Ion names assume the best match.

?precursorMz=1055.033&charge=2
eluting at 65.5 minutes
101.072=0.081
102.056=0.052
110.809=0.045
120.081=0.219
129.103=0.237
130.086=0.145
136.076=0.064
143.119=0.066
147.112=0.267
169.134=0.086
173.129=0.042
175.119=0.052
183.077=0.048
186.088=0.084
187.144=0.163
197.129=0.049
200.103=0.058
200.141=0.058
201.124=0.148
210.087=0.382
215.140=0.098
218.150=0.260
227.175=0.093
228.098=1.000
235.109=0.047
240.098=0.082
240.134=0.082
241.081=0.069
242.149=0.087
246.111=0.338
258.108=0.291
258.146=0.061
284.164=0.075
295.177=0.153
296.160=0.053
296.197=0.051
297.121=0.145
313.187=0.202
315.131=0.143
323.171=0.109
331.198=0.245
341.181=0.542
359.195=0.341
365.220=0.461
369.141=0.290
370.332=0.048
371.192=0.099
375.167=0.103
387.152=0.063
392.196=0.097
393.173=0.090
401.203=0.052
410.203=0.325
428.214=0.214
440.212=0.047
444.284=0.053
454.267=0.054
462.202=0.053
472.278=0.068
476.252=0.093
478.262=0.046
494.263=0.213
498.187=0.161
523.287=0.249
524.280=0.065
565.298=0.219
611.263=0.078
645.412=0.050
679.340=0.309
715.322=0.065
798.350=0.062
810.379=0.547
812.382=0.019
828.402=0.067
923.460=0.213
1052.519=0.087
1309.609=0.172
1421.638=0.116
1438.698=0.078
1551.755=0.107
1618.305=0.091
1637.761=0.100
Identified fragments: 147.112: y1 +K, 218.150: y2 +A, 365.220: y3 +F, 494.263: y4 +E, 565.298: y5 +A, 679.340: y6 +N, 810.379: y7 +M, 923.460: y8 +I, 1052.519: y9 +E, 1309.609: y11 +EQ, 1637.761: y14 +SLQ, 246.111: b3 +GST, 359.195: b4 +I, 472.278: b5 +L, 129.103: y1-H2O, 130.086: y1-NH3, 200.141: y2-H2O, 201.124: y2-NH3, 476.252: y4-H2O, 228.098: b3-H2O, 341.181: b4-H2O, 454.267: b5-H2O, 331.198: a4, 444.284: a5, 186.088: internal NA, 187.144: internal TI-CO, 197.129: internal TI-H2O, 215.140: internal TI, 227.175: internal IL, 240.098: internal QE-H2O, 242.149: internal LQ, 258.108: internal QE, 297.121: internal NAE-H2O, 315.131: internal NAE, 369.141: internal EQE-H2O, 371.192: internal LQE, 387.152: internal EQE, 462.202: internal NAEF, 101.072: imm(Q), 102.056: imm(E), 120.081: imm(F)
Candidate: GSTILSLQEQEIMNAEFAK
Match confidence: 99%
Close rivals: none close
Mods: none
Formula: C91H149N23O32S
Calculated mass: 2108.0460 Da
Share of listed intensity explained: 68%
Bonds covered: 13 of 18
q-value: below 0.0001
From protein: C4-dicarboxylate anaerobic carrier (HMPREF9195_01153, A0AA87NS42)

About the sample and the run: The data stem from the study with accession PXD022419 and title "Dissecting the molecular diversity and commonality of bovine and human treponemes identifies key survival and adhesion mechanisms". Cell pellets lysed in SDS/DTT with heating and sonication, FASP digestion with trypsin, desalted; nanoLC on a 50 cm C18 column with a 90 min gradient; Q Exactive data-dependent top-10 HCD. The protease used was trypsin. The spectra were recorded on Q Exactive.